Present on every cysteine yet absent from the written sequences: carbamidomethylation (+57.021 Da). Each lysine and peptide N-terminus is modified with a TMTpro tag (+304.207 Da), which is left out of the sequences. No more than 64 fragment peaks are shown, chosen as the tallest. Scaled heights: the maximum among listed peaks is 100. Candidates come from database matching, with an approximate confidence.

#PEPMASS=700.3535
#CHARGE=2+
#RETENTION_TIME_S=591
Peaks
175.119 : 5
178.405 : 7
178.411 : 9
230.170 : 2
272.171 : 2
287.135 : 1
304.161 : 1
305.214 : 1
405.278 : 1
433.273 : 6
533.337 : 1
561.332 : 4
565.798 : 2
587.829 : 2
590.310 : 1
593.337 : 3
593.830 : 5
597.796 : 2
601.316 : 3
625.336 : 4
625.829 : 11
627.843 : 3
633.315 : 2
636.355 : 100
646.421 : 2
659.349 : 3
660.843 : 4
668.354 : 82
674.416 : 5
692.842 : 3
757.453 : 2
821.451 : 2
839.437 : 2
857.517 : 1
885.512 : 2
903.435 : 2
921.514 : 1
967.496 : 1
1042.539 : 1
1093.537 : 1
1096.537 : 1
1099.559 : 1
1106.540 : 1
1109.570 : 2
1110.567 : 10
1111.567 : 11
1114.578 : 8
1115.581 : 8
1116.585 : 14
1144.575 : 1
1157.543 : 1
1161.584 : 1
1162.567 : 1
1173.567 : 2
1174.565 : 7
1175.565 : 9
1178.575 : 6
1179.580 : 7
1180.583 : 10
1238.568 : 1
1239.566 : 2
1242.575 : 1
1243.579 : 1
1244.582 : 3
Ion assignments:
mz,ion
175.119,y1
304.161,y2
433.273,b1
561.332,b2
674.416,b3
821.451,b4
1096.537,b6
287.135,y2-NH3
903.435,y7-CH4SO
757.453,b4-CH4SO
885.512,b5-CH4SO
1161.584,b7-CH4SO
405.278,a1
533.337,a2
646.421,a3
668.354,p-CH4SO^2
305.214,whole tag
Proposed peptide: QQLM[Oxidation]QM[Oxidation]ER (0.90)
Mods: oxidation on M4 and oxidation on M6 | Elemental formula: C50[13C]7H99N15[15N]2O19S2 | Precursor neutral mass: 1398.692 Da

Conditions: Organism of origin: Homo sapiens. Experimental condition: strain: HCT116; material: cell lysate; extract: soluble fraction after 48-58 °C heat gradient; multiplexed treatments: water control, O-acetyl-ADP-ribose, ADP-ribose, nicotinamide, NAD, AMP (1 mM each). Protein cleavage by trypsin. The instrument was Orbitrap Fusion Lumos, and the fragmentation method was HCD.